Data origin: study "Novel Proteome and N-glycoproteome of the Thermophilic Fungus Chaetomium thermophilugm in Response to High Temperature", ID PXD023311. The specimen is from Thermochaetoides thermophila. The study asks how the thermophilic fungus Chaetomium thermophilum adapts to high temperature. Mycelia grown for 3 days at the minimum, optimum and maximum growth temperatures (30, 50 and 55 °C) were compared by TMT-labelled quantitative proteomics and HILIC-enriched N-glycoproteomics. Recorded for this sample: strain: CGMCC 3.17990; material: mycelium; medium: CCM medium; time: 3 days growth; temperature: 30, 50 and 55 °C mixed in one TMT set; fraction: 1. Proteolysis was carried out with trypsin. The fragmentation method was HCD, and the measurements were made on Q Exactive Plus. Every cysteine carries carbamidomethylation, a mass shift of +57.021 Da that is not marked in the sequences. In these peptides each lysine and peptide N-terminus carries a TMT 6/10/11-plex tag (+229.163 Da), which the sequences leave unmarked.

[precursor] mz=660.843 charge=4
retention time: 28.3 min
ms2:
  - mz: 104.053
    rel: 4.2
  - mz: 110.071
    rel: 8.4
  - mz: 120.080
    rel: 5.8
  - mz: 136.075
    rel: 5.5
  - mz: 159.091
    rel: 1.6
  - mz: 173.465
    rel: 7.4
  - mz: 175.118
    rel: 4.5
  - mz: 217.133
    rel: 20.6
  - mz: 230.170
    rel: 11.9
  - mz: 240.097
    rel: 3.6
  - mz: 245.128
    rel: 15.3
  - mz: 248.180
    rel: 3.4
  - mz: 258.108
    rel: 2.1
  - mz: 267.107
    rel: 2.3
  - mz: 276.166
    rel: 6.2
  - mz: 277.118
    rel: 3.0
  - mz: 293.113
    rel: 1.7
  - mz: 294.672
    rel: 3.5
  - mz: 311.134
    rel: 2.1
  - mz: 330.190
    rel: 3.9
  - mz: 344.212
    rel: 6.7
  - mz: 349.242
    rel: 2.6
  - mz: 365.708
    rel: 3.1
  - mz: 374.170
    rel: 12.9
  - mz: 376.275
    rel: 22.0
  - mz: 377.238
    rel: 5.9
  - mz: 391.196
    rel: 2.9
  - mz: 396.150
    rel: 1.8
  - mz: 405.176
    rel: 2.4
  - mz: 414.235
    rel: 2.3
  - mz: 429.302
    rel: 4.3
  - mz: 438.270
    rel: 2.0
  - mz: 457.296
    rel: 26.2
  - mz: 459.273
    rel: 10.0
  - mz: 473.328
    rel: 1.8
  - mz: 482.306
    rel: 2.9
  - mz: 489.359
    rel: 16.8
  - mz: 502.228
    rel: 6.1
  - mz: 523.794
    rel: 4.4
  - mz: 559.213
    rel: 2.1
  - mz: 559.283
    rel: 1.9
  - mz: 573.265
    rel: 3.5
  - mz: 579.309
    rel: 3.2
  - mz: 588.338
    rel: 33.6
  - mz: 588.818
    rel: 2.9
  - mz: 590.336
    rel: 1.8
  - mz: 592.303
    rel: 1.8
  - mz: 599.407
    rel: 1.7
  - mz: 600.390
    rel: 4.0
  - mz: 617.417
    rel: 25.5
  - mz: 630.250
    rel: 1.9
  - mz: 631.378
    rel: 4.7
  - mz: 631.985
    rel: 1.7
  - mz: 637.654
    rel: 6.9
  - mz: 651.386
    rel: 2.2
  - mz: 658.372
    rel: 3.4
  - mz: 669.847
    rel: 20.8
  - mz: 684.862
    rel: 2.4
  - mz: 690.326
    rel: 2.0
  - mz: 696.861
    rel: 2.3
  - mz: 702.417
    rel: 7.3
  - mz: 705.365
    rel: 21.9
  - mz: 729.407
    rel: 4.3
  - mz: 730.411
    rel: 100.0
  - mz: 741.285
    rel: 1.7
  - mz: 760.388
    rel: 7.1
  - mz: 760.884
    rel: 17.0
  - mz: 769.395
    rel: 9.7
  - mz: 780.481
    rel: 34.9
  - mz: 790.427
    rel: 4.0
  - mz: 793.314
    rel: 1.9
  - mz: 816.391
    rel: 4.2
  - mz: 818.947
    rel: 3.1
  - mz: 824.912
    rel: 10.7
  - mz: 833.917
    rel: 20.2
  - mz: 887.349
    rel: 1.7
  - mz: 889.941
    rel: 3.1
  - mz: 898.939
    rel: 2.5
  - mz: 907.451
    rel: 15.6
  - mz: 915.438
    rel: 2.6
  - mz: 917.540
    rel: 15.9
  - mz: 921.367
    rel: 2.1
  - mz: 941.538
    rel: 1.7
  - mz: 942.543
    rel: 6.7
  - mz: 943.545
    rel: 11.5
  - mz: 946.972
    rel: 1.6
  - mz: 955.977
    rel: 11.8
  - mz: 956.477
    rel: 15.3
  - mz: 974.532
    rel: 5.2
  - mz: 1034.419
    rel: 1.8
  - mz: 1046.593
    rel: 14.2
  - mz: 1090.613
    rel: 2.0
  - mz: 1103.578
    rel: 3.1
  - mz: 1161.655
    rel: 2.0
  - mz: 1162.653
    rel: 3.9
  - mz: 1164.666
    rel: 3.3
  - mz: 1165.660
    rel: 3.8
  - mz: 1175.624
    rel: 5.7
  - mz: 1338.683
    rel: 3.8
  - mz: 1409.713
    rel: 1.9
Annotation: 376.275 y1 +K | 489.359 y2 +L | 617.417 y3 +Q | 780.481 y4 +Y | 917.540 y5 +H | 459.273 y5++ | 523.794 y6++ +E | 1175.624 y7 +E | 1338.683 y8 +Y | 669.847 y8++ | 1409.713 y9 +A | 705.365 y9++ | 769.395 y10++ +Q | 833.917 y11++ +E | 907.451 y12++ +F | 955.977 y13++ +P | 637.654 y13+++ | 344.212 b1 +N | 457.296 b2 +I | 588.338 b3 +M | 730.411 b5 +AA | 974.532 b7 +PF | 1103.578 b8 +E | 599.407 y3-H2O | 600.390 y3-NH3 | 579.309 y7-H2O++ | 760.388 y10-H2O++ | 760.884 y10-NH3++ | 824.912 y11-H2O++ | 898.939 y12-NH3++ | 946.972 y13-H2O++ | 429.302 a2 | 702.417 a5 | 217.133 internal PF-CO | 240.097 internal EQ-H2O | 245.128 internal PF | 258.108 internal EQ | 267.107 internal EH | 277.118 internal FE | 293.113 internal YE | 374.170 internal PFE | 396.150 internal EEH | 405.176 internal FEQ | 502.228 internal PFEQ | 559.213 internal YEEH | 573.265 internal PFEQA | 104.053 M immonium | 110.071 H immonium | 120.080 F immonium | 136.075 Y immonium | 230.170 cleaved tag | 956.477 y13++ M+1
Shortlist:
1) NIMAAPFEQAYEEHYQLK, 0.99
Mods: only the fixed ones
Formula: C115[13C]8H184N26[15N]2O34S
Calculated monoisotopic mass: 2639.3460 Da
Bonds covered: 16 of 17
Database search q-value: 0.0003
Protein: Arp2/3 complex 34 kDa subunit (CTHT_0003440, G0RZM0)
Protein's organism: Chaetomium thermophilum
Observed mass: 2639.343 Da